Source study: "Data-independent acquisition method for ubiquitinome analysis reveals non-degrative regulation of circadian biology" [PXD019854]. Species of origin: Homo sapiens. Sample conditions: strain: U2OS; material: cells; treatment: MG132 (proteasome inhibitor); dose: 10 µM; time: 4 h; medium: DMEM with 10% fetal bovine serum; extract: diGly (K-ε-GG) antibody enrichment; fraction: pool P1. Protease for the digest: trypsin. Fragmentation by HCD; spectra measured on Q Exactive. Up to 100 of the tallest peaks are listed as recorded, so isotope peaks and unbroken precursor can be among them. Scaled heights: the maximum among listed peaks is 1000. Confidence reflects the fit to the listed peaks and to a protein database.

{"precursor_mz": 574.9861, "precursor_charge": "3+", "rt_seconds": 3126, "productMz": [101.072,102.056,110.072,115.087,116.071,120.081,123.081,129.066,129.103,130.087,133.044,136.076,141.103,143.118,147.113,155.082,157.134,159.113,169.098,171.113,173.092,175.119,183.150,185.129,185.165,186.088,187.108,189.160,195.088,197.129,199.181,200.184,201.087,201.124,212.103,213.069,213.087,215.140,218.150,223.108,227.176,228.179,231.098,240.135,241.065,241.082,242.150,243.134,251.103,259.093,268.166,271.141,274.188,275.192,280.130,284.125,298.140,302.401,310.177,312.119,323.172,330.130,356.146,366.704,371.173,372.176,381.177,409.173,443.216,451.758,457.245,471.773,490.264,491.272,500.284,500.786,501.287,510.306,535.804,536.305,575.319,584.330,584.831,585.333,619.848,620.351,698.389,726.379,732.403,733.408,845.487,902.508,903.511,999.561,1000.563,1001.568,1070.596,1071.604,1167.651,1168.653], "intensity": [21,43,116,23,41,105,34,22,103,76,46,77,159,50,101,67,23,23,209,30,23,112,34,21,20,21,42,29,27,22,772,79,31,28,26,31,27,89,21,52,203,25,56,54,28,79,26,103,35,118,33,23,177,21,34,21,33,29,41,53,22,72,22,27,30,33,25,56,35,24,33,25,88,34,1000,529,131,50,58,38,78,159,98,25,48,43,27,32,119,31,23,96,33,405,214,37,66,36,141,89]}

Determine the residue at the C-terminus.
R, arginine.

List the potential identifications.
IIEEAPAPGIK[GG]SEVR
Probability: 99%
Other contenders: n/a

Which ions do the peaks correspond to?
  102.06 immonium E
  141.10 internal AP-CO
  143.12 internal GI-CO
  155.08 internal PG
  169.10 internal AP
  171.11 internal GI
  173.09 internal EA-CO
  175.12 y1
  199.18 a2
  200.18 a2 isotope
  201.09 internal EA
  215.14 internal IE-CO
  227.18 b2
  228.18 b2 isotope
  231.10 internal EE-CO
  240.14 internal APA
  241.08 internal EE-H2O
  243.13 internal IE
  259.09 internal EE
  268.17 internal PGI
  274.19 y2
  275.19 y2 isotope
  280.13 internal EAP-H2O
  298.14 internal EAP
  312.12 internal EEA-H2O
  323.17 internal PAPG
  330.13 internal EEA
  366.70 y5^2+
  372.18 internal IEE
  443.22 internal IEEA
  451.76 y7^2+
  490.26 y4
  491.27 y4 isotope
  500.28 y8^2+
  500.79 y8^2+ isotope
  501.29 y8^2+ 2nd isotope
  510.31 internal PGIK[GG]
  535.80 y9^2+
  536.31 y9^2+ isotope
  584.33 y10^2+
  584.83 y10^2+ isotope
  585.33 y10^2+ 2nd isotope
  619.85 y11^2+
  620.35 y11^2+ isotope
  726.38 internal PGIK[GG]SE
  732.40 y5
  733.41 y5 isotope
  845.49 y6
  902.51 y7
  903.51 y7 isotope
  999.56 y8
  1000.56 y8 isotope
  1001.57 y8 2nd isotope
  1070.60 y9
  1071.60 y9 isotope
  1167.65 y10
  1168.65 y10 isotope

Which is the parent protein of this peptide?
Methylcrotonoyl-CoA carboxylase subunit alpha, mitochondrial (MCCC1, Q96RQ3), residues 285 to 299.

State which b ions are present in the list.
b2.

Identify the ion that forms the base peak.
Peak m/z 500.284 -> y8^2+: the last 8 residues (PGIKSEVR), charge 2+.

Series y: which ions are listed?
y1, y2, y4, y5, y6, y7, y8, y9, y10 and y11.